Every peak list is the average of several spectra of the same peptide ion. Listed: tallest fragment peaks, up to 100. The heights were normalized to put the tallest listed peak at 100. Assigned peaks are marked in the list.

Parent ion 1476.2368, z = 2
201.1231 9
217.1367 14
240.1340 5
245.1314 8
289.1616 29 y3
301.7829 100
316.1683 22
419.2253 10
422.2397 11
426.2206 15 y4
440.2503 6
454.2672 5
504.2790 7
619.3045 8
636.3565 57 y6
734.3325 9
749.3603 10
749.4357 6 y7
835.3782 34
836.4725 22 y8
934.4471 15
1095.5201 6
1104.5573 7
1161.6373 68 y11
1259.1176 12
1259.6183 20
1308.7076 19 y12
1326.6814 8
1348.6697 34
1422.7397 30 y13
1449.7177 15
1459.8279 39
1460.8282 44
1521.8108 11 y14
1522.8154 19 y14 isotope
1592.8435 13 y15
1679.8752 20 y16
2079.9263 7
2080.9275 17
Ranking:
  LIKY[Phospho]SDNGSTLSAVNFPEVSLPLHGGR (confidence 30%)
  LIKYS[Phospho]DNGSTLSAVNFPEVSLPLHGGR (confidence 25%)
  LIKYSDNGS[Phospho]TLSAVNFPEVSLPLHGGR (confidence 20%)
  LIKYSDNGST[Phospho]LSAVNFPEVSLPLHGGR (confidence 15%)
These differ only in where the modification sits.

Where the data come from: Organism: Escherichia coli. Fragmentation method: HCD.